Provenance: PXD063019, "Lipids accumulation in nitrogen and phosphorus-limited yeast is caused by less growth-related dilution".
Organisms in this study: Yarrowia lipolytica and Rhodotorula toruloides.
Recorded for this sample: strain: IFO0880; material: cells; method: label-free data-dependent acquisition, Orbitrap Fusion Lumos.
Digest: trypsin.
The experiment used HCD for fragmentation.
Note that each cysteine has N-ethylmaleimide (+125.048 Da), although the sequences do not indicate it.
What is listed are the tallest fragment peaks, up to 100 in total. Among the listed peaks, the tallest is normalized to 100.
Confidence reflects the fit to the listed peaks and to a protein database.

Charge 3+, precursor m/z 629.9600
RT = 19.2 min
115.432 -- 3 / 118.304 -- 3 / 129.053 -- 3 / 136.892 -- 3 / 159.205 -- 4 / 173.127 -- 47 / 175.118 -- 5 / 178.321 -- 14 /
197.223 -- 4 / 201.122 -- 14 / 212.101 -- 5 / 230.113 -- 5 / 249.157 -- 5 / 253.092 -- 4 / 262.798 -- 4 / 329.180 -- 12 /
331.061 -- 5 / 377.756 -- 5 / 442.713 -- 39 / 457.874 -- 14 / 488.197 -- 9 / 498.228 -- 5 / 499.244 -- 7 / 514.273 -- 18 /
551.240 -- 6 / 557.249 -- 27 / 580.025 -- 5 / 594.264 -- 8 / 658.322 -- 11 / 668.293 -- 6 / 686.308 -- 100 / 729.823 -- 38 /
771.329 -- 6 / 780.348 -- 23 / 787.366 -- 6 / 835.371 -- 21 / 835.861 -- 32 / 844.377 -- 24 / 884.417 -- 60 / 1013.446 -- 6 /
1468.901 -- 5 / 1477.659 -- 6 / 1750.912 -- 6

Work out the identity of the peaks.
y1+ = 175.118, y6+ = 658.322, y7+ = 787.366, y8+ = 884.417, y8++ = 442.713, y11++ = 594.264, y13++ = 686.308, y14++ = 729.823, y15++ = 780.348, y16++ = 844.377, b2+ = 201.122, b3+ = 329.180, y9-H2O++ = 498.228, y16-H2O++ = 835.371, y16-NH3++ = 835.861, b5-H2O+ = 499.244, a2+ = 173.127, int QT-H2O = 212.101, int QT = 230.113, int PSSSE = 488.197

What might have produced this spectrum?
SIQTSPSSSEPESSTAHR, 0.99

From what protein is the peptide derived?
RHTO0S07e07580g1_1 (RHTO0S_07e07580g, A0A061AZK2, Rhodotorula toruloides), residues 979 to 996 (shared; other genes: 1).

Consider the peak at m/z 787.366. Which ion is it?
The signal at m/z 787.366 is annotated y7+: the last 7 residues (ESSTAHR), charge 1+.

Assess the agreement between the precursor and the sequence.
Calculated m/z: 629.9608; error: -1.3 ppm.

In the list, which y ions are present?
y1, y6, y7, y8, y11, y13, y14, y15 and y16.